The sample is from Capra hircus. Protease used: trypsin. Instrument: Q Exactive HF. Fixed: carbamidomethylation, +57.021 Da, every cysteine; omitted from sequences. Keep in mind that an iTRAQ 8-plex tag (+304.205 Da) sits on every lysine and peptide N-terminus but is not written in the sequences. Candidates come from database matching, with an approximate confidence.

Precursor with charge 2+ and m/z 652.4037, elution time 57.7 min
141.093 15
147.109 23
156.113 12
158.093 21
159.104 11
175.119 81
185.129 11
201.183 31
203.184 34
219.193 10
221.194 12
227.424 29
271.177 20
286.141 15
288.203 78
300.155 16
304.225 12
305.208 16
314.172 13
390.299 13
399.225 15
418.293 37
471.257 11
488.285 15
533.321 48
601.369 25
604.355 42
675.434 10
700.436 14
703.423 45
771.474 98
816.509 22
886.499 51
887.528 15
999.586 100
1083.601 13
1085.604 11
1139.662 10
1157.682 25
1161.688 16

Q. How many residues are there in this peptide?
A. 9 amino acid residues.

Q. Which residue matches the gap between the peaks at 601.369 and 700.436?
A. The step is 99.067; valine (V) has residue mass 99.068 and matches it.

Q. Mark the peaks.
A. 158.093 is y1-NH3, 175.119 is y1, 185.129 is int(LA), 271.177 is y2-NH3, 286.141 is int(DAV), 288.203 is y2, 314.172 is int(LAE), 390.299 is a1, 399.225 is int(DAVL), 418.293 is b1, 471.257 is y4-NH3, 488.285 is y4, 533.321 is b2, 601.369 is y5, 604.355 is b3, 675.434 is a4, 700.436 is y6, 703.423 is b4, 771.474 is y7, 816.509 is b5, 886.499 is y8

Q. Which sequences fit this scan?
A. LDAVLAELR - very likely, 90%